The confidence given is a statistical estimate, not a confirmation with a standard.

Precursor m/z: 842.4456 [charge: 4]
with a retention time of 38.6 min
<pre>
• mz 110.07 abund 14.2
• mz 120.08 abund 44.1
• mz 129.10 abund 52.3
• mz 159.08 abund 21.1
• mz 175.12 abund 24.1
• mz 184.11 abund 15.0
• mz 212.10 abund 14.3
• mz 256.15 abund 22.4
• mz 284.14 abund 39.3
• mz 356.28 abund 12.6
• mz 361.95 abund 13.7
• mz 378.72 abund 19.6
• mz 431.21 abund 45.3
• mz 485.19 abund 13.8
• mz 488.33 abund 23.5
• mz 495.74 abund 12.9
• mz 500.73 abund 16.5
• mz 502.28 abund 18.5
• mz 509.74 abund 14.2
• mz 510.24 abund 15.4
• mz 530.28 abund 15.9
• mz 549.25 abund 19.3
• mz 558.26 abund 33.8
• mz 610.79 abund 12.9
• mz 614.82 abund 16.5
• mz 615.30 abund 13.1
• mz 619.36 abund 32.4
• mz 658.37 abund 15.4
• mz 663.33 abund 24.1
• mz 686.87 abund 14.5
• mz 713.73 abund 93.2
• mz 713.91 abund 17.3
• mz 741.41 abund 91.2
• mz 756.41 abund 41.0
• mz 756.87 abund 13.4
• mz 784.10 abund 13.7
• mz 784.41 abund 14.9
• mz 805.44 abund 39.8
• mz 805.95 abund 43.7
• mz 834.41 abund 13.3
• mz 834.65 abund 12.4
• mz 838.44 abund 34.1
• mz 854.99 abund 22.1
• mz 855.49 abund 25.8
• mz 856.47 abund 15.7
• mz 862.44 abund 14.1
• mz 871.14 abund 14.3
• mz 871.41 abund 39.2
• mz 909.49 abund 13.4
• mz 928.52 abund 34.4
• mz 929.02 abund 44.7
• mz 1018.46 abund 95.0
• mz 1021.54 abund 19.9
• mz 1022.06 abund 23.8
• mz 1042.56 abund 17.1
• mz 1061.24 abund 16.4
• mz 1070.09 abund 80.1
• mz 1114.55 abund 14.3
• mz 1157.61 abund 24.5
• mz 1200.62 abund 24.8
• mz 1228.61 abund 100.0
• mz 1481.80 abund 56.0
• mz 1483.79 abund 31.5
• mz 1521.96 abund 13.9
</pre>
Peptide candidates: {"DAGTSARPDFPLPWFVKPNLGGSSIHMTLVR": 0.99}
Modifications: none | Molecular formula: C153H236N42O42S | Matched intensity: 76% | Bonds covered: 15 of 30 | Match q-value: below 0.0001 | Protein: D-alanine--D-alanine ligase (ddl, A0A4P6HLC5) | Location: 119-149
Annotated peaks:
110.07  imm H
120.08  imm F
159.08  a2
175.12  y1
184.11  PN-CO internal
212.10  PN internal
256.15  PW-CO internal
284.14  PW internal
378.72  y6²⁺
431.21  PWF internal
485.19  b6-H2O
488.33  y4
500.73  b10-H2O²⁺
509.74  b10²⁺
510.24  b10²⁺+i
530.28  PWFV internal
549.25  b11-H2O²⁺
558.26  b11²⁺
614.82  b12²⁺
619.36  y5
658.37  PWFVK internal
663.33  b13²⁺
713.73  y19³⁺
741.41  y14²⁺
756.41  y6
805.44  y15²⁺
805.95  y15²⁺+i
854.99  y16²⁺
855.49  y16²⁺+i
871.14  y23³⁺
871.41  b9
928.52  y17²⁺
929.02  y17²⁺+i
1018.46  b10
1021.54  y18²⁺
1070.09  y19²⁺
1157.61  y11
1200.62  a12
1228.61  b12
1481.80  y14

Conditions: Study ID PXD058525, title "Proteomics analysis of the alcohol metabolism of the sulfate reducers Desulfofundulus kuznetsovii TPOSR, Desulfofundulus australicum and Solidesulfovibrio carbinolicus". Conditions of this sample: material: cells; genotype: wild type; treatment: electron donor: ethanol; dose: 20 mM; medium: sulfate basal medium with cobalt and vitamin B12; time: mid-exponential phase. The protease used was trypsin. Spectra were recorded on Orbitrap Exploris 480 using HCD fragmentation.